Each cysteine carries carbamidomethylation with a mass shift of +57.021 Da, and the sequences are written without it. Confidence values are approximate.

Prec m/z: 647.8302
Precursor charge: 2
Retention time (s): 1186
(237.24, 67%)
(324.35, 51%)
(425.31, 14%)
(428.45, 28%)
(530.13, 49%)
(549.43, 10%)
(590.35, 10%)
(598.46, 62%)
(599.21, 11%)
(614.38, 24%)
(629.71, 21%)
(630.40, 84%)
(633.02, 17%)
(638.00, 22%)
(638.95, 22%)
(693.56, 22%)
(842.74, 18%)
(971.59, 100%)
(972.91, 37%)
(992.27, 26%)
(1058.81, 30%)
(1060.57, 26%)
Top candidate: VHSEHGVPASFK [firm, 99%]
Modifications: none | Chemical formula: C58H87N17O17 | Monoisotopic mass: 1293.6466 Da | Bonds covered: 6 of 11 | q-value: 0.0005 | Precursor neutral mass: 1293.646 Da
Fragment matches:
mz,ion
237.24,b2
324.35,b3
425.31,a4
530.13,y10++
549.43,y5
590.35,b5
598.46,y11++
842.74,y8
971.59,y9
1058.81,y10

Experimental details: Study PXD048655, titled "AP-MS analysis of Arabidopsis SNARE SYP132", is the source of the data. Organism(s): Arabidopsis thaliana. The sample: material: plasma membrane fraction, GFP-trap co-immunoprecipitate. Proteolysis: trypsin. Instrument: LTQ Orbitrap Elite (fragmentation by CID). Fragments were measured at unit resolution, so match them within 0.5 m/z.